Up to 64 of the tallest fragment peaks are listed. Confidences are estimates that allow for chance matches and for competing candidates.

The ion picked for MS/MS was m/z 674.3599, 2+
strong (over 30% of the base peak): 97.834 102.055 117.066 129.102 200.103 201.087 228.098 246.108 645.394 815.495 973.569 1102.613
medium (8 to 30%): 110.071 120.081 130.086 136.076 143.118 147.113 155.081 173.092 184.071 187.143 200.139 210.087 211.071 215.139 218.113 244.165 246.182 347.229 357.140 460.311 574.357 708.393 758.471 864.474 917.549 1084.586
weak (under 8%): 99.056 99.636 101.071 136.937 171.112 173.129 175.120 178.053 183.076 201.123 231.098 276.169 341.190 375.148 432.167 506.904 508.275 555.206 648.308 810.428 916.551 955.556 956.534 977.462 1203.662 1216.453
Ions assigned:
ion	m/z
y1	147.113
y2	246.182
y3	347.229
y4	460.311
y5	574.357
y6	645.394
y7	758.471
y8	815.495
y9	916.551
y10	973.569
y11	1102.613
y12	1203.662
b2	246.108
b3	375.148
b4	432.167
y1-H2O	129.102
y1-NH3	130.086
y10-H2O	955.556
y10-NH3	956.534
b2-H2O	228.098
b3-H2O	357.140
a1	117.066
a2	218.113
int. GI-CO	143.118
int. GI	171.112
int. TV-CO	173.129
int. LT-CO	187.143
int. TV	201.123
int. LT	215.139
int. TE	231.098
E immonium	102.055
Shortlist:
* [Carbamidomethyl]-STEGTGIANLTVK (probable)
Modifications: carbamidomethylation on the N-terminus; Molecular formula: C56H98N16O22; Theoretical neutral mass: 1346.7042 Da; Bonds covered: 12 of 12; Protein match: YceI-like domain-containing protein (SAMN05444388_101122, A0A1M5FVA0); Location: 50-62; Species: Flavobacterium johnsoniae; Precursor neutral mass: 1346.705 Da

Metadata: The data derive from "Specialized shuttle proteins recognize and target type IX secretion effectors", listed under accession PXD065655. This sample is of Flavobacterium johnsoniae origin. Sample details: strain: CJ1827 (streptomycin-resistant derivative of ATCC 17061); material: cell lysate; medium: Casitone Yeast Extract (CYE); extract: anti-GFP co-immunoprecipitation after DSSO cross-linking. Enzyme used for proteolysis: trypsin. Measured on Q Exactive Plus. Fragment m/z values are singly charged equivalents where a charge could be assigned, and as recorded otherwise.